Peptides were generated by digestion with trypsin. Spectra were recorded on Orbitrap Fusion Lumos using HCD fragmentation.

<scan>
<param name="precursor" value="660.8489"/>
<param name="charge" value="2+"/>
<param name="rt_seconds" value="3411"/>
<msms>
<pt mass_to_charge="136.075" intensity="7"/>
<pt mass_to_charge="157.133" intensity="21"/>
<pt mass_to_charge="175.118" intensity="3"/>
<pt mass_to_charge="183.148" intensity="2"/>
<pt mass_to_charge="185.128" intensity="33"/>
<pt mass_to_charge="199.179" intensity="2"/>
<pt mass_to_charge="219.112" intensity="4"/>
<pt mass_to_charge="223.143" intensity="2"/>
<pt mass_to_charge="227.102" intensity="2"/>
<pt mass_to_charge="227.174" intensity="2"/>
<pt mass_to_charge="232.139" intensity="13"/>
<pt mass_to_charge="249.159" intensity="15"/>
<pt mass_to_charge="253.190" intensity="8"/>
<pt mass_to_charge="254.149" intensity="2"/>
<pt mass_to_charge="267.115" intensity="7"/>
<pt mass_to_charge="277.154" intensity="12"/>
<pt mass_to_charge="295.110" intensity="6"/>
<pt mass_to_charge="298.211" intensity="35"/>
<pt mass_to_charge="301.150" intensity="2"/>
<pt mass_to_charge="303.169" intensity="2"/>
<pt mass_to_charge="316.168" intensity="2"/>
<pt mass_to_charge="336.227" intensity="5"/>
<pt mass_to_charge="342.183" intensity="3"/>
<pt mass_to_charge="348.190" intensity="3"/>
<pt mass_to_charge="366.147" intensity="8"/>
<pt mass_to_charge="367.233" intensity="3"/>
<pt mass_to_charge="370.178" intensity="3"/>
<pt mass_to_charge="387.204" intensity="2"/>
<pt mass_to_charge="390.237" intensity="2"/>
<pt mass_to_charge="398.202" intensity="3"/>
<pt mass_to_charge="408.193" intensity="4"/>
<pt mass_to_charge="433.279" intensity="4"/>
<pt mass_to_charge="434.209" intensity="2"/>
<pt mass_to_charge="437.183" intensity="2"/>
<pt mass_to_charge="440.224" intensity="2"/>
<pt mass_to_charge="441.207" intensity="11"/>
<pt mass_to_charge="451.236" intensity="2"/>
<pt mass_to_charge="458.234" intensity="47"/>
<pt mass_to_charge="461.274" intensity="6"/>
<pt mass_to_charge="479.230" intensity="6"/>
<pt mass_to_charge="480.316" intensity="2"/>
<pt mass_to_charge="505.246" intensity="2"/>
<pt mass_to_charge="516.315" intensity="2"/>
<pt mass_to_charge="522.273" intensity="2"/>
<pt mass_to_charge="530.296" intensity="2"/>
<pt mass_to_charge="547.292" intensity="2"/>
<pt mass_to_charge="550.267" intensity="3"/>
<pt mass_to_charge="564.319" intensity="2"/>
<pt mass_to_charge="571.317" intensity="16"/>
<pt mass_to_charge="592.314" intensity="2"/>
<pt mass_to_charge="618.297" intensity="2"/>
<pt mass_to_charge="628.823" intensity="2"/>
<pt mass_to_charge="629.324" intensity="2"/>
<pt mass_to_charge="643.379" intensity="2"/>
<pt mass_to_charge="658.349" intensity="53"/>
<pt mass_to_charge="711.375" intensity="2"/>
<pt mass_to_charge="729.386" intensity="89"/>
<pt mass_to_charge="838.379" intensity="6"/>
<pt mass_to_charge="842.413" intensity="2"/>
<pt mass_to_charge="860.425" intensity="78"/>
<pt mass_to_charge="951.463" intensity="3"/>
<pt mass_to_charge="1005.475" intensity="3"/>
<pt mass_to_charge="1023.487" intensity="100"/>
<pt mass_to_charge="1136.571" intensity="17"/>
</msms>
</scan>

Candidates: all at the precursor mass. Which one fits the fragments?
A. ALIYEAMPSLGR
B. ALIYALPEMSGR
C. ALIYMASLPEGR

Answer C: ALIYMASLPEGR.

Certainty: 99%
Fragment matches:
175.118,y1
232.139,y2
458.234,y4
571.317,y5
658.349,y6
729.386,y7
860.425,y8
1023.487,y9
1136.571,y10
185.128,b2
298.211,b3
461.274,b4
592.314,b5
440.224,y4-H2O
441.207,y4-NH3
711.375,y7-H2O
842.413,y8-H2O
1005.475,y9-H2O
157.133,a2
433.279,a4
564.319,a5
199.179,internal LI-CO
227.102,internal PE
227.174,internal LI
249.159,internal IY-CO
267.115,internal YM-CO
277.154,internal IY
295.110,internal YM
366.147,internal YMA
390.237,internal LIY
408.193,internal IYM
479.230,internal IYMA
136.075,imm(Y)